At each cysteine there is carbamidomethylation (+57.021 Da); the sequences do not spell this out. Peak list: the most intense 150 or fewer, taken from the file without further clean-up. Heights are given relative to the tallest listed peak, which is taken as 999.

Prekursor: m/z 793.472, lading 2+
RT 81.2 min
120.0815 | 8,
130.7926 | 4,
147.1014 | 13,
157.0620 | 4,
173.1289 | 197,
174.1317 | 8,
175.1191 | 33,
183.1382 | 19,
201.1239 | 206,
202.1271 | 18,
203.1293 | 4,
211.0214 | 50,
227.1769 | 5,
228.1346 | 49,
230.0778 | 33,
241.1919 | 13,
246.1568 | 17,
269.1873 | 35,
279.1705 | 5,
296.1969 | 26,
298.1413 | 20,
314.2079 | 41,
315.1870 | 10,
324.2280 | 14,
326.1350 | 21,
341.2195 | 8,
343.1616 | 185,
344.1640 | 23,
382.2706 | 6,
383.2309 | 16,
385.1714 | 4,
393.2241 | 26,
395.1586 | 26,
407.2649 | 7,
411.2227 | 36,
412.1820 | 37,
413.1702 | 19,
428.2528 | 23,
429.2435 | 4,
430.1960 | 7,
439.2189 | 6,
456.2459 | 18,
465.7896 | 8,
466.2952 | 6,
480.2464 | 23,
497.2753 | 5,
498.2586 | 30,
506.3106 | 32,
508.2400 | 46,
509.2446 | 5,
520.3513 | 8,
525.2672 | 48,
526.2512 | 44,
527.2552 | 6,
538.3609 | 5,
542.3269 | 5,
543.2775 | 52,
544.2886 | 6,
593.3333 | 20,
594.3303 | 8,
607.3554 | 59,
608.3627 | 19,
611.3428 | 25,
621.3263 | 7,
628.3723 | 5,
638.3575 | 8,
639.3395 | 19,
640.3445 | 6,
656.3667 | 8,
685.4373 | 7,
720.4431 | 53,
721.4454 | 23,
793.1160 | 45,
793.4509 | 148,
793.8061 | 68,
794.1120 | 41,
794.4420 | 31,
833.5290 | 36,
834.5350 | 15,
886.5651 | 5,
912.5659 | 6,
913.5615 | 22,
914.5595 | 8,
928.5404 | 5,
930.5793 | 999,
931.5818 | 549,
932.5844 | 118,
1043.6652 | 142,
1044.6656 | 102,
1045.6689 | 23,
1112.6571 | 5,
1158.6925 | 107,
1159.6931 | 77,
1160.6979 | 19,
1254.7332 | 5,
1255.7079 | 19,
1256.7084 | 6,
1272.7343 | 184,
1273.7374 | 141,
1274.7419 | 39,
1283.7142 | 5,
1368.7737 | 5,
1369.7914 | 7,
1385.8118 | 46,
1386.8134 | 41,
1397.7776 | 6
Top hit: SLLNDLPILTLFAR (firm)
Modified residues: none
Formula: C74H124N18O20
Monoisotopic mass: 1584.9239 Da
Intensity explained: 82%
Bond coverage: 12 of 13
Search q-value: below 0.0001
Organism: Brucella abortus
Ion assignments: {"175.1191": "y1", "246.1568": "y2", "393.2241": "y3", "506.3106": "y4", "607.3554": "y5", "720.4431": "y6", "833.5290": "y7", "930.5793": "y8", "465.7896": "y8++", "1043.6652": "y9", "1158.6925": "y10", "1272.7343": "y11", "1385.8118": "y12", "201.1239": "b2", "314.2079": "b3", "428.2528": "b4", "543.2775": "b5", "656.3667": "b6", "912.5659": "y8-H2O", "913.5615": "y8-NH3", "1254.7332": "y11-H2O", "1255.7079": "y11-NH3", "296.1969": "b3-H2O", "411.2227": "b4-NH3", "525.2672": "b5-H2O", "526.2512": "b5-NH3", "638.3575": "b6-H2O", "639.3395": "b6-NH3", "173.1289": "a2", "628.3723": "a6", "227.1769": "internal LL", "228.1346": "internal LN", "230.0778": "internal ND", "324.2280": "internal LPI", "341.2195": "internal LLN", "343.1616": "internal LND", "456.2459": "internal LLND", "538.3609": "internal PILTL", "120.0815": "imm. F", "174.1317": "a2 isotope", "202.1271": "b2 isotope", "203.1293": "b2 2nd isotope", "344.1640": "internal LND isotope", "466.2952": "y8++ isotope", "527.2552": "b5-NH3 isotope", "608.3627": "y5 isotope", "640.3445": "b6-NH3 isotope", "721.4454": "y6 isotope", "834.5350": "y7 isotope", "914.5595": "y8-NH3 isotope", "931.5818": "y8 isotope", "932.5844": "y8 2nd isotope", "1044.6656": "y9 isotope", "1045.6689": "y9 2nd isotope", "1159.6931": "y10 isotope", "1160.6979": "y10 2nd isotope", "1256.7084": "y11-NH3 isotope", "1273.7374": "y11 isotope", "1274.7419": "y11 2nd isotope", "1386.8134": "y12 isotope"}

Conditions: Derived from Brucella abortus. Conditions of this sample: strain: 104-M; material: cells. The proteins were cleaved with trypsin. These spectra were measured on Q Exactive.